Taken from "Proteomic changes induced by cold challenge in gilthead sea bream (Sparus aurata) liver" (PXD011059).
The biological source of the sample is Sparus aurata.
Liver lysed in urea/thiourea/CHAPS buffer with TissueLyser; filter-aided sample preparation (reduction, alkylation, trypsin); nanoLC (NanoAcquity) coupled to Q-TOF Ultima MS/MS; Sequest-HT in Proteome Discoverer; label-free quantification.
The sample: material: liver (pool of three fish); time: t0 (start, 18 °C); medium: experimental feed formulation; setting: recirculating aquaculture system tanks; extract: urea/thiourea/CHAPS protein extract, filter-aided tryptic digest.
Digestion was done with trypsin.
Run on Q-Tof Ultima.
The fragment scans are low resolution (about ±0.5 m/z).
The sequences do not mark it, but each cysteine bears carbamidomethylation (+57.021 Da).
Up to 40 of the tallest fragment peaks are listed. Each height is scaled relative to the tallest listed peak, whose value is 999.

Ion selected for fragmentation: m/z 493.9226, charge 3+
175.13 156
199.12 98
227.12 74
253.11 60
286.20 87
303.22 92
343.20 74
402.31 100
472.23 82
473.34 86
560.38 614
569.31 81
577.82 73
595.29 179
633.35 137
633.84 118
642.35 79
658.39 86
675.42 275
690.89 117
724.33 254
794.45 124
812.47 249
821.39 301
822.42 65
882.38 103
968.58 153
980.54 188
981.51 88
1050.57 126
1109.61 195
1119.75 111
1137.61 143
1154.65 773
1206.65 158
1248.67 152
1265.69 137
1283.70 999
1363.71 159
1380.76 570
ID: VPEGERHDSAVKR
Estimated confidence: 99%
Modified residues: none | Theoretical neutral mass: 1478.7590 Da | Error: -8.8 ppm | Share of listed intensity explained: 68% | Cleavages seen: 11 of 12 | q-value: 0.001 | Measured neutral mass: 1478.746 Da | Order not shown by the fragments: G4-E5
Interpreted peaks: 1283.70 [y11] | 1154.65 [y10] | 560.38 [y5] | 1380.76 [y12] | 675.42 [y6] | 812.47 [y7] | 1363.71 [y12-NH3] | 175.13 [y1] | 968.58 [y8] | 1137.61 [y10-NH3] | 1265.69 [y11-H2O] | 633.35 [y11-H2O(2+)] | 794.45 [y7-H2O] | 690.89 [y12(2+)] | 402.31 [y3] | 303.22 [y2] | 286.20 [y2-NH3] | 658.39 [y6-NH3] | 473.34 [y4] | 642.35 [y11(2+)] | 577.82 [y10(2+)]